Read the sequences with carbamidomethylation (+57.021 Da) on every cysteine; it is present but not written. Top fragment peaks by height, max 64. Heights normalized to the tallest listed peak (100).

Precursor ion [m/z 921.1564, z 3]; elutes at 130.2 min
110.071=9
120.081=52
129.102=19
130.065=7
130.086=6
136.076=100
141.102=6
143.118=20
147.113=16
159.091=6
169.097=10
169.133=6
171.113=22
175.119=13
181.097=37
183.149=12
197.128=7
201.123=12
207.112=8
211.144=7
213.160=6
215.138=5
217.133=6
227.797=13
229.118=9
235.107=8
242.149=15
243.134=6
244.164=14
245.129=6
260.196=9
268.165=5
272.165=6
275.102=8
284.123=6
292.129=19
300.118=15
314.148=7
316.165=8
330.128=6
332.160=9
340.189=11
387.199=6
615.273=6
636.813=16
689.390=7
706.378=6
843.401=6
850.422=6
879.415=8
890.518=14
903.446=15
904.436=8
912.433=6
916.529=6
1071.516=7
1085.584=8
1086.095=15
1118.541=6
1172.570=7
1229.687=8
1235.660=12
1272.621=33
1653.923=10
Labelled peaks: 175.119 is y_1, 689.390 is y_7, 1118.541 is y_11, 1272.621 is y_13, 636.813 is y_13++, 706.378 is b_7, 890.518 is b_9, 1229.687 is b_12, 242.149 is internal-GIA, 268.165 is internal-LPG, 284.123 is internal-PGE, 340.189 is internal-PLE, 110.071 is imm. H, 120.081 is imm. F
Putative IDs:
  DHLIGIGIAPLEFLPGENADSLGLSGR, probable
Mods: none
Monoisotopic mass: 2760.4446 Da
Mass error: +1.0 ppm
Bonds covered: 7 of 26
Residues the ladder does not order: D1-G7, I8-A9, P10-E12, F13-L14, P15-G16, E17-D20, S21-G26

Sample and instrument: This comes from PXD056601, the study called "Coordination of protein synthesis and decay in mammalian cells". The specimen is from Mus musculus. Proteins were subjected to digestion with trypsin. Precursors were fragmented using HCD; instrument: Orbitrap Exploris 480.